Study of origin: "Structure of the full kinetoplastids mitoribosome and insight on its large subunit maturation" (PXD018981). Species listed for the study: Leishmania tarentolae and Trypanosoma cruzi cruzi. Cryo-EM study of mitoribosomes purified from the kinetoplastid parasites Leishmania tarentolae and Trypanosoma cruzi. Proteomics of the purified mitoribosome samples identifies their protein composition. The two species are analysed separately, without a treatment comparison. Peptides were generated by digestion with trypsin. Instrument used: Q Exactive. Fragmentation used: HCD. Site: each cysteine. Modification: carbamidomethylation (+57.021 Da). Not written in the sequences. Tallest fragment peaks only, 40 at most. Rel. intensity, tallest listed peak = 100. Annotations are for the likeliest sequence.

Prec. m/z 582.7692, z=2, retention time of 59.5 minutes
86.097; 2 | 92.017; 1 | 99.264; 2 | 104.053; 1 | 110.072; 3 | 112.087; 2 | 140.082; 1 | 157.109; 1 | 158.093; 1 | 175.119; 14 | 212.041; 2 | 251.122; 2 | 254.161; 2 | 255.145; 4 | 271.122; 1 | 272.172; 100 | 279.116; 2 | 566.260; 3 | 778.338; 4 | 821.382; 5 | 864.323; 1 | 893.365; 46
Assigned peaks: 175.119 y1 +R; 272.172 y2 +P; 279.116 b2 +MF; 566.260 b4 +MR; 778.338 b6 +PD; 893.365 b7 +D; 157.109 y1-H2O; 158.093 y1-NH3; 254.161 y2-H2O; 255.145 y2-NH3; 251.122 a2; 104.053 immonium M; 112.087 immonium R-NH3
ID: MFMRPDDPR (0.99)
Mods: none
Calculated mass: 1163.5216 Da
Precursor mass error: +1.9 ppm
Intensity explained: 91%
From protein: Kinteoplast poly(A) polymerase complex 1 subunit (LtaPh_3228700, A0A640KPE5)
Residues: 512-520
Species: Leishmania tarentolae
Order not fixed by the main ion series: M1-F2, M3-R4, P5-D6